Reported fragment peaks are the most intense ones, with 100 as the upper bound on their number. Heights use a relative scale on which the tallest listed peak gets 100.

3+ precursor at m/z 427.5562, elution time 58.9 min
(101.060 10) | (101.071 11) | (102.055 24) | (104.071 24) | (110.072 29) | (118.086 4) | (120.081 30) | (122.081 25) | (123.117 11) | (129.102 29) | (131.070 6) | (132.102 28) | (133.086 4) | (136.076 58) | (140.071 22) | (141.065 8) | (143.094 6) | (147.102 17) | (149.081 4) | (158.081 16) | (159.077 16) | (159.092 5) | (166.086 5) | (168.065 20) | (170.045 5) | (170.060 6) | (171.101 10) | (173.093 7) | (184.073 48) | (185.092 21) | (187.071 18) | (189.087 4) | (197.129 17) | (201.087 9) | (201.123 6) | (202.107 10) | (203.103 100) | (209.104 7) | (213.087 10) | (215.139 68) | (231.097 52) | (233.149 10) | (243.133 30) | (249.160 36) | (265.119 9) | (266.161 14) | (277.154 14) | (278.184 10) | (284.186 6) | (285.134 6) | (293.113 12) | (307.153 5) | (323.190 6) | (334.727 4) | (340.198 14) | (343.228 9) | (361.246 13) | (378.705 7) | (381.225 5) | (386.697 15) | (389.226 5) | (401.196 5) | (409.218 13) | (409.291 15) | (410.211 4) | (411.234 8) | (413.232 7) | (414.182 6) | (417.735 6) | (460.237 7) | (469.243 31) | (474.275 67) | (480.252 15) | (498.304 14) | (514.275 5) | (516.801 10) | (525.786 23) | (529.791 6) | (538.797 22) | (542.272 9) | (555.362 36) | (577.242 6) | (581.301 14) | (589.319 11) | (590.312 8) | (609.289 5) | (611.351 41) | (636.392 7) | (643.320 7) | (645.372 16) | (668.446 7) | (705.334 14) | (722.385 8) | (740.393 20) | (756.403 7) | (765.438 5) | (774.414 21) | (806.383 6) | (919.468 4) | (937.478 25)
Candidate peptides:
- TEIYEFHKTL - 99%
Molecular formula: C60H89N13O18 | Calculated mass: 1279.6449 Da | Cleavages seen: 9 of 9 | Residues the ladder does not order: none
Labelled peaks:
a2 203.103
y2-18 215.139
immonium Y 136.076
b2 231.097
y7(2+) 469.243
immonium F 120.081
immonium H 110.072
y1 132.102
y7 937.478
immonium E 102.055
y8(2+) 525.786
y6 774.414
y5 645.372
y9-18(2+) 581.301
y4 498.304
y3 361.246
y2 233.149
b2-18 213.087
internal EFHK 542.272
y9(2+) 590.312
y6-18 756.403
internal FHK 413.232
y7-18(2+) 460.237
y6-18(2+) 378.705
y5(2+) 323.190
internal YEFH 577.242
internal FHKT 514.275
y7-18 919.468

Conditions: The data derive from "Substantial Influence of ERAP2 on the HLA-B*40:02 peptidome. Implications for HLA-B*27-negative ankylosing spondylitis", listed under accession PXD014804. Sample source (organism): Homo sapiens. Enzyme: none (no digestion step). The fragmentation method was HCD, and the measurements were made on Q Exactive.